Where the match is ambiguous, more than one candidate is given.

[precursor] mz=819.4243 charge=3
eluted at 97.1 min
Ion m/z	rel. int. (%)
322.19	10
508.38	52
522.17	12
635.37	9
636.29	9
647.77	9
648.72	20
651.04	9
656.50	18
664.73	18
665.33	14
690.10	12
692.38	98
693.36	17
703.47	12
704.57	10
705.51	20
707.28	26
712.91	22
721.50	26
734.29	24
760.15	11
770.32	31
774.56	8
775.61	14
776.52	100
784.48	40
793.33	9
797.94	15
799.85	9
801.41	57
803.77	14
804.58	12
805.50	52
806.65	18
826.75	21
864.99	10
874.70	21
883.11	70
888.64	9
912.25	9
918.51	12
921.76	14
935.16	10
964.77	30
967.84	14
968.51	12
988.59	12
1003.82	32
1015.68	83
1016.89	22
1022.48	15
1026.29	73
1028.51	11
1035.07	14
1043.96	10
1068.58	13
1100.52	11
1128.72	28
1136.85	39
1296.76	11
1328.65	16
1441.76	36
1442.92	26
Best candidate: IANDNSLNH[+57.0215]EYLPILGLAEFR (0.45); IANDNSLNHE[+57.0215]YLPILGLAEFR (0.30); another sequence or form (0.25)
Annotation for the first candidate:
ion	m/z
y2	322.19
y9++	508.38
y4	522.17
y5	635.37
b11++	664.73
y6	692.38
y6 isotope	693.36
b12++	721.50
b13++	770.32
y7	805.50
y7 isotope	806.65
b14++	826.75
y14++	864.99
b15++	883.11
y8	918.51
y15++	921.76
y16++	964.77
b18++	1003.82
y9	1015.68
y10	1128.72
y19++	1136.85
b11	1328.65
b12	1441.76
b12 isotope	1442.92

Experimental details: The analysed material came from Mus musculus. Sample details: strain: C57BL/6J; material: soleus muscle; treatment: hypergravity. Proteins were subjected to digestion with trypsin. Measured on LTQ Orbitrap Elite. Fragment tolerance: 0.5 m/z.